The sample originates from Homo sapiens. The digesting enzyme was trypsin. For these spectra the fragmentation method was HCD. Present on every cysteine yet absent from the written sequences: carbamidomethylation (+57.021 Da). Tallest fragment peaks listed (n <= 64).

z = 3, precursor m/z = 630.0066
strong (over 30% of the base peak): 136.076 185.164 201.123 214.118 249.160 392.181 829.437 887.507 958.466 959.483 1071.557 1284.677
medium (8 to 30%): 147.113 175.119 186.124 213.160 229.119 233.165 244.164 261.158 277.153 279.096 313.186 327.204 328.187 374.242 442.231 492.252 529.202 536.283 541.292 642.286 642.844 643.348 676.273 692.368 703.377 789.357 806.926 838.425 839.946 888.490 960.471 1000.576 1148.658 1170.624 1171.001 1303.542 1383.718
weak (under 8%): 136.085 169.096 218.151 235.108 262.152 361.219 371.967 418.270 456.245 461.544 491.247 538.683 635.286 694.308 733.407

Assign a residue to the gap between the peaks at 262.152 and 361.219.
Peak-to-peak difference 99.067; matches valine (V), residue mass 99.068.

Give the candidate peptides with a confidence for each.
- IYDIVNVLESLHMVSR - secure, 99%

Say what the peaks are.
136.08 = immonium Y; 175.12 = y1; 185.16 = int IV-CO; 186.12 = int VN-CO; 201.12 = int SL; 213.16 = int IV; 214.12 = int VN; 229.12 = int DI; 249.16 = a2; 262.15 = y2; 277.15 = b2; 279.10 = int YD; 313.19 = int VNV; 327.20 = int IVN; 328.19 = int DIV; 361.22 = y3; 392.18 = b3; 442.23 = int DIVN; 456.25 = int NVLE; 491.25 = int YDIV; 492.25 = y4; 536.28 = y9^2; 642.84 = y11^2; 692.37 = y12^2; 829.44 = y7; 958.47 = y8; 1071.56 = y9; 1170.62 = y10; 1284.68 = y11; 1383.72 = y12